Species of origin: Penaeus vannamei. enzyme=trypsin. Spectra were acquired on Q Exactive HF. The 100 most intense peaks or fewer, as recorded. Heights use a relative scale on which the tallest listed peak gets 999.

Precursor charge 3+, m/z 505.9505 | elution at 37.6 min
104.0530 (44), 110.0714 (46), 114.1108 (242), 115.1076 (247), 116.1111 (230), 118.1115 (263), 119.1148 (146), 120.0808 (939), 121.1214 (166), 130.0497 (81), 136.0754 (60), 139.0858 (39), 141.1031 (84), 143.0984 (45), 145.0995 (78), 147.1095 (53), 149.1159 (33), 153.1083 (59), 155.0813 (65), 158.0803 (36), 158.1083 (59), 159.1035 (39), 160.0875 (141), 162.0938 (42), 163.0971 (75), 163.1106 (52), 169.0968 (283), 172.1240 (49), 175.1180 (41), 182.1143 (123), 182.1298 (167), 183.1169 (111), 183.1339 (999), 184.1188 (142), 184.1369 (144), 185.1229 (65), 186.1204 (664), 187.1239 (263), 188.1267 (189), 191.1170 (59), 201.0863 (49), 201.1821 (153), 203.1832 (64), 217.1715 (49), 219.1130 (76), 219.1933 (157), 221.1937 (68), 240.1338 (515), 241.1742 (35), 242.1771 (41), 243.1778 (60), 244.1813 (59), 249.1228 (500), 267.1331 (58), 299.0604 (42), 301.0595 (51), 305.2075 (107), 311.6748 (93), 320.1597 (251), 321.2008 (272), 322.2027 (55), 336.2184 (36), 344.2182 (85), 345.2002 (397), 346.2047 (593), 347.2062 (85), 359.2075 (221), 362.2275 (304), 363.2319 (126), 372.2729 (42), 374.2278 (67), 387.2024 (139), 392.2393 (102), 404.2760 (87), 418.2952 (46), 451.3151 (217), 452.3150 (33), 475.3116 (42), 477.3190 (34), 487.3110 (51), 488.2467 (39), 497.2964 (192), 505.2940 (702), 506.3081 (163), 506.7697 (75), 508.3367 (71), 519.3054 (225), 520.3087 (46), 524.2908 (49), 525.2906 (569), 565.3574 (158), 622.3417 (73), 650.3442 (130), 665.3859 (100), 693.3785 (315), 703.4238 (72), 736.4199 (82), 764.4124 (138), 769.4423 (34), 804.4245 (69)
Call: (+304.21)-VDMPGFGGK(+304.21)
Chance of being right: 0.90
Close rivals: none
Theoretical neutral mass: 1514.8377 Da
Precursor mass error: -5.3 ppm
Organism: Penaeus vannamei
Measured neutral mass: 1514.830 Da
Fragment matches: y1 = 451.32 | y2 = 508.34 | y3 = 565.36 | y5 = 769.44 | b1 = 404.28 | b2 = 519.31 | b3 = 650.34 | b5 = 804.42 | imm M = 104.05 | reporter = 114.11 | reporter = 115.11 | reporter = 116.11 | reporter = 118.11 | reporter = 119.11 | reporter = 121.12 | y1 13C = 452.32 | b2 13C = 520.31